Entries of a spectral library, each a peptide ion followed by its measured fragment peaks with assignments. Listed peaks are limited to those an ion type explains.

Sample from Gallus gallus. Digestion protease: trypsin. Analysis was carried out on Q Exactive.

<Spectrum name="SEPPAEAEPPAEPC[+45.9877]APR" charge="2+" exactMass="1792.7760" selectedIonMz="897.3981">
<mz>169.097 195.113 255.145 266.150 298.140 369.177 395.193 466.230 492.227 498.221 589.258 595.273 682.303 740.828 780.349 789.358 793.334 811.347 886.393 966.422 983.444 1112.488 1183.521 1312.557 1480.655</mz>
<abundance>0.04 0.04 0.02 0.07 0.05 0.02 0.10 0.06 0.08 0.05 0.12 0.19 0.02 0.04 0.03 1.00 0.02 0.06 0.05 0.03 0.57 0.07 0.11 0.05 0.11</abundance>
<assignment>"internal PA" "internal PP" "y2-NH3" "internal PPA" "internal PAE" "internal PAEA" "internal EPPA" "internal PPAEA" "y9^2" "internal PAEAE" "y5" "internal PPAEAE" "b7" "y14^2" "y15-H2O^2" "y15^2" "b8-H2O" "b8" "y8" "y9-NH3" "y9" "y10" "y11" "y12" "y14"</assignment>
</Spectrum>
Reliability: high

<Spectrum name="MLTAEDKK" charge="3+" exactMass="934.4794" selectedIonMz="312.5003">
<mz>102.056 104.053 130.084 147.113 195.621 217.137 275.207 316.113 390.234 417.164 501.267 519.277 572.304 590.314 673.350 691.362</mz>
<abundance>0.12 1.00 0.17 0.26 0.12 0.56 0.48 0.07 0.20 0.08 0.14 0.27 0.04 0.50 0.04 0.41</abundance>
<assignment>"imm E" "imm M" "y1-NH3" "y1" "y3^2" "a2" "y2" "internal AED" "y3" "internal TAED" "y4-H2O" "y4" "y5-H2O" "y5" "y6-H2O" "y6"</assignment>
</Spectrum>
Reliability: high

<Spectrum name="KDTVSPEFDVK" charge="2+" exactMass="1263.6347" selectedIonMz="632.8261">
<mz>120.081 129.101 130.084 147.112 246.180 314.137 345.176 361.207 489.198 508.279 513.267 531.277 560.273 588.264 624.317 734.371 739.363 821.402 920.466 1002.445 1019.474 1021.527 1136.548</mz>
<abundance>0.26 1.00 0.23 0.65 0.41 0.05 0.07 0.09 0.25 0.15 0.07 0.07 0.08 0.08 0.12 0.41 0.12 0.37 0.11 0.07 0.28 0.18 0.27</abundance>
<assignment>"imm F" "y1-H2O" "y1-NH3" "y1" "y2" "internal SPE" "b3" "y3" "internal PEFD" "y4" "b5-H2O" "b5" "y10-NH3^2" "internal PEFDV" "p-NH3^2" "y6" "b7-H2O" "y7" "y8" "b9-NH3" "b9" "y9" "y10"</assignment>
</Spectrum>
Reliability: high